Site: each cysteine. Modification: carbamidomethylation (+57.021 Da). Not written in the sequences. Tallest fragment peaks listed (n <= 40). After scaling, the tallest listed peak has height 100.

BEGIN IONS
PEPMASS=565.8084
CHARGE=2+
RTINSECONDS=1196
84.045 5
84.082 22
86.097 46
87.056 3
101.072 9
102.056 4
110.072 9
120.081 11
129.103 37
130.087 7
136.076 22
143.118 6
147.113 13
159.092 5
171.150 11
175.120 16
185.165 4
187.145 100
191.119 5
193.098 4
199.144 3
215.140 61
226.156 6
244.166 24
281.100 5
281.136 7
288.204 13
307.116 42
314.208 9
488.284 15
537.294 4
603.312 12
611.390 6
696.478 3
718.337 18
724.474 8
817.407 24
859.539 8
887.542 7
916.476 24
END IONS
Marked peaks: {"84.045": "immonium E-H2O", "86.097": "immonium L/I", "102.056": "immonium E", "171.150": "internal VV-CO", "175.120": "y_1+", "187.145": "a_2+", "199.144": "internal VV", "215.140": "b_2+", "288.204": "y_2+", "314.208": "b_3+", "488.284": "y_4+", "603.312": "y_5+", "718.337": "y_6+", "817.407": "y_7+", "916.476": "y_8+"}
Peptide candidates:
#1 TLVVDDAEIR | very strong
Chemical formula: C48H83N13O18 | Monoisotopic mass: 1129.5979 Da | Precursor error: +3.8 ppm | Matched intensity: 57% | Source protein: Cell shape-determining protein MreB (mreB, A0A0K2G8L5) | Location: 245-254 | Protein's organism: Nitrospira moscoviensis | Precursor neutral mass: 1129.602 Da | Residues whose order the peaks leave open: T1-L2, A7-E8

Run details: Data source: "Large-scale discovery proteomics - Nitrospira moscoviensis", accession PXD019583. This one is from Nitrospira moscoviensis. Sample conditions: strain: M-1; genome: NZ_CP011801.1; material: cells; medium: NOB mineral salts medium with nitrite; setting: membrane bioreactor, steady state; extract: membrane protein fraction (DDM solubilised). The enzyme used for digestion was trypsin. Instrument: Q Exactive.